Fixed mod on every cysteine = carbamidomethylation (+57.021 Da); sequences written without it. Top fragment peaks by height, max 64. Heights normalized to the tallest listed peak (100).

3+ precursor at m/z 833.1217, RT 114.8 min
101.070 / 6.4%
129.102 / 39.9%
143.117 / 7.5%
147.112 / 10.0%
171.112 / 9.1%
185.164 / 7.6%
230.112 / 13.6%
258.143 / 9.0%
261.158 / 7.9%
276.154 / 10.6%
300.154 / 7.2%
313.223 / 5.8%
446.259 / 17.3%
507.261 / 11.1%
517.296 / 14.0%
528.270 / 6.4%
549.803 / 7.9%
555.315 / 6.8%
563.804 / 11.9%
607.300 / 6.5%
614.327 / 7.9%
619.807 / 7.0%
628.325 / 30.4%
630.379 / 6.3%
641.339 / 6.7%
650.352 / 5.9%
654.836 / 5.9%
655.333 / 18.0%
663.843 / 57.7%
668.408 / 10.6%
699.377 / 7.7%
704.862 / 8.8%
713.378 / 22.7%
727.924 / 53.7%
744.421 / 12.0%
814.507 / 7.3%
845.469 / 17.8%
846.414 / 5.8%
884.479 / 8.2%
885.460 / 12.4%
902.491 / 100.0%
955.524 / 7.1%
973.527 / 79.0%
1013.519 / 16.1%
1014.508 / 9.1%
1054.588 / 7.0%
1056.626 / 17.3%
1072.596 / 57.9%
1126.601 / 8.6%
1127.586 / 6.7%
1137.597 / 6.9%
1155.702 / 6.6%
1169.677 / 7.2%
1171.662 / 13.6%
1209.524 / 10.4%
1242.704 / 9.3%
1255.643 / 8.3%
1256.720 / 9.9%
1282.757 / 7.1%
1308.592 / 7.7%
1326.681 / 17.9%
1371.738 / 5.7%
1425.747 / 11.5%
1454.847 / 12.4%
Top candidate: KLANQLGCQLEAVVAGTNLAGIEK
Confidence: confident
Alternative assignments: -
Modified residues: only the fixed ones
Formula: C107H185N31O35S
Explained intensity: 75%
Bond coverage: 17 of 23
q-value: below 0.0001
Precursor neutral mass: 2496.343 Da
Order taken from the database: K1-A3, N4-L6, G7-C8, G21-I22
Interpreted peaks: 101.070 = Imm-Q, 129.102 = y1-H2O, 143.117 = int(LG-CO), 147.112 = y1, 171.112 = int(LG), 230.112 = int(AGT), 258.143 = y2-H2O, 276.154 = y2, 300.154 = int(EAV), 313.223 = b3, 446.259 = y4, 507.261 = b9 2+, 517.296 = y5, 563.804 = b10 2+, 619.807 = b11-NH3 2+, 628.325 = b11 2+, 630.379 = y6, 654.836 = b12-H2O 2+, 655.333 = b12-NH3 2+, 663.843 = b12 2+, 668.408 = b6, 704.862 = b13-NH3 2+, 713.378 = b13 2+, 744.421 = y7, 845.469 = y8, 884.479 = y9-H2O, 885.460 = b8, 902.491 = y9, 955.524 = y10-H2O, 973.527 = y10, 1013.519 = b9, 1054.588 = y11-H2O, 1072.596 = y11, 1126.601 = b10, 1171.662 = y12, 1242.704 = y13, 1255.643 = b11, 1326.681 = b12, 1371.738 = y14, 1425.747 = b13

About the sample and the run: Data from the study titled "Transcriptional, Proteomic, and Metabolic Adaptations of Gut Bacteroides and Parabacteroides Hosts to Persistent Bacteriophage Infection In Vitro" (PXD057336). Protease: trypsin. For these measurements the instrument was Orbitrap Exploris 480 and fragmentation was done by HCD.